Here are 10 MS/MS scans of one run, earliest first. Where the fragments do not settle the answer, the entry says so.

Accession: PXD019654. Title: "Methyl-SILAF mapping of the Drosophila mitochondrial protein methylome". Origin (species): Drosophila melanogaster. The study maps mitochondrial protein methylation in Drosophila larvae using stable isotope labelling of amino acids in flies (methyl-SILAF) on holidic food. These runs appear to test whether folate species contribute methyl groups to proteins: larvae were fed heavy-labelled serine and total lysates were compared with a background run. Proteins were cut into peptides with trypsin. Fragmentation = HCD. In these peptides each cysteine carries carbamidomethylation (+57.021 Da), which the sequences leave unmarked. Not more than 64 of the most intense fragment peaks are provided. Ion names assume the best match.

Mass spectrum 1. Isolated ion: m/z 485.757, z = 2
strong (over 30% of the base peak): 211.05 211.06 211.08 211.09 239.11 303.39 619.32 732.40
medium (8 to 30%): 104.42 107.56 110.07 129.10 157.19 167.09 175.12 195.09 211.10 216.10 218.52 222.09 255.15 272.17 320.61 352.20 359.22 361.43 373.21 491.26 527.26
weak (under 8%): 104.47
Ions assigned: 110.07: imm(H); 175.12: y1; 239.11: b2; 352.20: b3; 491.26: y4; 619.32: y5; 732.40: y6
Peptide call: THIQQTSR [likely, 80%]
Neutral mass: 969.499 Da

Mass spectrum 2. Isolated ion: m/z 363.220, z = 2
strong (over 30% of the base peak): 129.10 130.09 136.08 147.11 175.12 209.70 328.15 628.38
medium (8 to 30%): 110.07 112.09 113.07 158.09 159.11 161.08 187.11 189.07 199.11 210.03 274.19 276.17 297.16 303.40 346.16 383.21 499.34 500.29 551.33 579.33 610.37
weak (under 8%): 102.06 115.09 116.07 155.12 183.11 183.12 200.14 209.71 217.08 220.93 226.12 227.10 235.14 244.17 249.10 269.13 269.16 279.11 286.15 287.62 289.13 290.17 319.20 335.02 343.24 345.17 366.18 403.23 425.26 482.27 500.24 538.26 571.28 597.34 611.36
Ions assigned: 129.10: y1-H2O; 130.09: y1-NH3; 147.11: y1; 244.17: y2; 290.17: b6(2+); 482.27: b5; 500.29: y5; 551.33: a6; 579.33: b6; 597.34: y6
Peptide call: KPANAPK [unlikely, 30%]
Neutral mass: 724.425 Da

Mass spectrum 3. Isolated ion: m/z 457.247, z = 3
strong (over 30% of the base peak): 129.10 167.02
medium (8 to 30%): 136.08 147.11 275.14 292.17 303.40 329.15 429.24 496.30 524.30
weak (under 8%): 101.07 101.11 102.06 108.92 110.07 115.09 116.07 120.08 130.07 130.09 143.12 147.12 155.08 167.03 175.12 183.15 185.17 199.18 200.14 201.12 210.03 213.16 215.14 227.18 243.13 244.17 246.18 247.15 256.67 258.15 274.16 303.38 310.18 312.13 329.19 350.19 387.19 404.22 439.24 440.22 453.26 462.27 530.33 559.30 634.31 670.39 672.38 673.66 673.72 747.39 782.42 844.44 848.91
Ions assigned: no assignments
Peptide call: unassigned
Neutral mass: 1368.719 Da

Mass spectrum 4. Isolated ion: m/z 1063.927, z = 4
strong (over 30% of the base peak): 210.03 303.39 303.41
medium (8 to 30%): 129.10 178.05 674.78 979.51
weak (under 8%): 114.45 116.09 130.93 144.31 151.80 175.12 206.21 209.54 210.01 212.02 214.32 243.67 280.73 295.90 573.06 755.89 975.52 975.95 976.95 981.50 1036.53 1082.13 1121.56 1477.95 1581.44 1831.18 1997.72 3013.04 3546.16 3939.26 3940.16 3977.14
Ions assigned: no assignments
Peptide call: unidentified
Neutral mass: 4251.679 Da

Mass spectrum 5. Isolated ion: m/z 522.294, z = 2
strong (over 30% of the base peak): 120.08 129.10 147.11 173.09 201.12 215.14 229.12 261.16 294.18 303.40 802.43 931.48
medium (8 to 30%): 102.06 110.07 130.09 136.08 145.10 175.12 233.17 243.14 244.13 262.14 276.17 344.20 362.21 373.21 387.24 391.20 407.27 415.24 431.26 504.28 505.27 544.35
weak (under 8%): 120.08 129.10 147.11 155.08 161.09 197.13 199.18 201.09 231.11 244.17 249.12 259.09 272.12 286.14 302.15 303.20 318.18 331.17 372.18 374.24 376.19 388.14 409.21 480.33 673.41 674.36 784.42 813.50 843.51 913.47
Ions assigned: no assignments
Peptide call: unassigned
Neutral mass: 1042.573 Da

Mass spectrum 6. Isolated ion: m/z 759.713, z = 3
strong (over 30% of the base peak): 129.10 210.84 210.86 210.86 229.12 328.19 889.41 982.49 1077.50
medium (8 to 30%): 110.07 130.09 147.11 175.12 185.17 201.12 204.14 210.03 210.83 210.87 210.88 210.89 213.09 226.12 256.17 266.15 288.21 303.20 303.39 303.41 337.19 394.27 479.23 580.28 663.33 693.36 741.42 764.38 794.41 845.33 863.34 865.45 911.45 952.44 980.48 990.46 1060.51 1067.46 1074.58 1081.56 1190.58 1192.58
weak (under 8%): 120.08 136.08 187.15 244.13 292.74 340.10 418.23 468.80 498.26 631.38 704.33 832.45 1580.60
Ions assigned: no assignments
Peptide call: unknown
Neutral mass: 2276.117 Da

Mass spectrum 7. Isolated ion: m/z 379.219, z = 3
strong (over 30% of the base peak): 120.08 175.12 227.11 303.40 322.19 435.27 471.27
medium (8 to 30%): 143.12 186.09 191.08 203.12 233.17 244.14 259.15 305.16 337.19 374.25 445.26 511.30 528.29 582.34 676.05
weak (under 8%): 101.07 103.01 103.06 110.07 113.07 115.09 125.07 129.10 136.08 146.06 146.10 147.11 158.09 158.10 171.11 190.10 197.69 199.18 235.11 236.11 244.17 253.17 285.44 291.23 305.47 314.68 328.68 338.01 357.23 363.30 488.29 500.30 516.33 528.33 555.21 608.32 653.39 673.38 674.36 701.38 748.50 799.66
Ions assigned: no assignments
Peptide call: unidentified
Neutral mass: 1134.635 Da

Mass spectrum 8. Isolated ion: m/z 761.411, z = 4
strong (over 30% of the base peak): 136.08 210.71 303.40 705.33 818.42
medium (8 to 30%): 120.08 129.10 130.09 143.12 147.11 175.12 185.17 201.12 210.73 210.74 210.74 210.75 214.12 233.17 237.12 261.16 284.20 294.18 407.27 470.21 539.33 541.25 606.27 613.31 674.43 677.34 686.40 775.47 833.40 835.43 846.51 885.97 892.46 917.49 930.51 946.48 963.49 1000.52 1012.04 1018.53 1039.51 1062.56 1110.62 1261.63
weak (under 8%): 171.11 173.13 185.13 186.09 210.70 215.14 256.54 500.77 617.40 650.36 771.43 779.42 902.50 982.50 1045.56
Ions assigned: no assignments
Peptide call: no reliable match
Neutral mass: 3041.615 Da

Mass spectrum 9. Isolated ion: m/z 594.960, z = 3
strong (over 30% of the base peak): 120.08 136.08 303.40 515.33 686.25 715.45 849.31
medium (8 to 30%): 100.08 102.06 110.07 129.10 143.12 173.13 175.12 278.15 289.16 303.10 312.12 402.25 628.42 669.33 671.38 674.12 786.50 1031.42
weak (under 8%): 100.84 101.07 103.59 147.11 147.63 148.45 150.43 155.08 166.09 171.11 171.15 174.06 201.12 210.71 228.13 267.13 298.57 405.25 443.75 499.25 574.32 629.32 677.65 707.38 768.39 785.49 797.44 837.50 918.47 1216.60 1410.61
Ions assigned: no assignments
Peptide call: unassigned
Neutral mass: 1781.858 Da

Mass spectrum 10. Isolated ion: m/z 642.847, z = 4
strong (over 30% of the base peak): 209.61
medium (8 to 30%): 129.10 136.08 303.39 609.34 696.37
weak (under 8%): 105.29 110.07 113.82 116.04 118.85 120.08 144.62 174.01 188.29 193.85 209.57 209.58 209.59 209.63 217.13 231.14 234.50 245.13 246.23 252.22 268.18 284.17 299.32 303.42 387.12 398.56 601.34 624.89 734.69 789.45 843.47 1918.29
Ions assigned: no assignments
Peptide call: no peptide assigned
Neutral mass: 2567.359 Da